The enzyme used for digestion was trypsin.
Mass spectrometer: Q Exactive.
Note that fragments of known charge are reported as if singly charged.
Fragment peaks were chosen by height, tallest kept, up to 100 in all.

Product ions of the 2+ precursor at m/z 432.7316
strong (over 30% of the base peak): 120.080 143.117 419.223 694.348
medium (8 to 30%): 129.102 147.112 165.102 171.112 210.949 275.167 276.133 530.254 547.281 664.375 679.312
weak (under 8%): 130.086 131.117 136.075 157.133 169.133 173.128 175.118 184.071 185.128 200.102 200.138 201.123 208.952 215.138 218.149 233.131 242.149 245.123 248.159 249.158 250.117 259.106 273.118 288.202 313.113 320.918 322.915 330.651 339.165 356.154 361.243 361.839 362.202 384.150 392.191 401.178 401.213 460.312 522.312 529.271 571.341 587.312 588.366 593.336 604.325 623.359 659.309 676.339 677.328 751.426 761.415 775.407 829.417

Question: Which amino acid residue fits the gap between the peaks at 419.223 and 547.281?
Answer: gap=128.058; residue=glutamine (Q); residue mass=128.059

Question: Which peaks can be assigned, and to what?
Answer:
694.348,y7
143.117,a2
419.223,y5
120.080,immonium F
530.254,y6-NH3
547.281,y6
129.102,y1-H2O
276.133,internal FQ
171.112,b2
275.167,y3
147.112,y1
529.271,y6-H2O
339.165,y7-NH3(2+)
362.202,y4
130.086,y1-NH3
218.149,y2
676.339,y7-H2O
401.213,y5-H2O
201.123,y2-NH3
273.118,internal QGS
677.328,y7-NH3
200.138,y2-H2O

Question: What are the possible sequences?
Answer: GIFQGSGAK (99%)

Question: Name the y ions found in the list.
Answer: y1, y2, y3, y4, y5, y6 and y7.

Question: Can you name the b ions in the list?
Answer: b2.

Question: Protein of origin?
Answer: Beta-amylase 3, chloroplastic (BAM3, O23553), residues 359 to 367 (not unique: other genes encoding it, 1).